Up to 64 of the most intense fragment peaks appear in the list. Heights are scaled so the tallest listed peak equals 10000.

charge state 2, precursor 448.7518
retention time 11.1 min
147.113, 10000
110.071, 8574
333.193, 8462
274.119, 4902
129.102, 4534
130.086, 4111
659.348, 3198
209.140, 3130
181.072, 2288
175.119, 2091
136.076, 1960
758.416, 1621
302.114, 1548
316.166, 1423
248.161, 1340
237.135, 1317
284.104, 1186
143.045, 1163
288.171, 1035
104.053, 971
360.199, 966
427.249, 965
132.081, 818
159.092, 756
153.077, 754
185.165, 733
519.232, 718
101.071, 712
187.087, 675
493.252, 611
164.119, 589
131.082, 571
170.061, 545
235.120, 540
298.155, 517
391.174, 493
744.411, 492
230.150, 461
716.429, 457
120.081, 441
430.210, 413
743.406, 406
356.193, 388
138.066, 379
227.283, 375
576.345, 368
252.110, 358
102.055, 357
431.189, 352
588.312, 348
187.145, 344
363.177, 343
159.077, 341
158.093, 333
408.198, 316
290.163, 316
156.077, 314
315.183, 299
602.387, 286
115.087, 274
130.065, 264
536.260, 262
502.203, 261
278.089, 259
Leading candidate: [Carbamyl]-HNLQITK (confidence 0.90)
Molecular formula: C38H65N13O12; Intensity explained: 44%; Cleavages seen: 6 of 6; Residues the ladder does not order: none
Peak identities: 147.11 = y1, 110.07 = Imm-H, 129.10 = y1-18, 130.09 = y1-17, 181.07 = b1, 316.17 = b5-18^2, 248.16 = y2, 153.08 = a1, 519.23 = b4-17, 101.07 = Imm-Q, 391.17 = b3-17, 230.15 = y2-18, 716.43 = y6, 356.19 = internal NLQ, 408.20 = b3, 602.39 = y5, 536.26 = b4, 278.09 = b2-17

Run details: Protein digestion was performed with trypsin. Fragment ions were generated by HCD.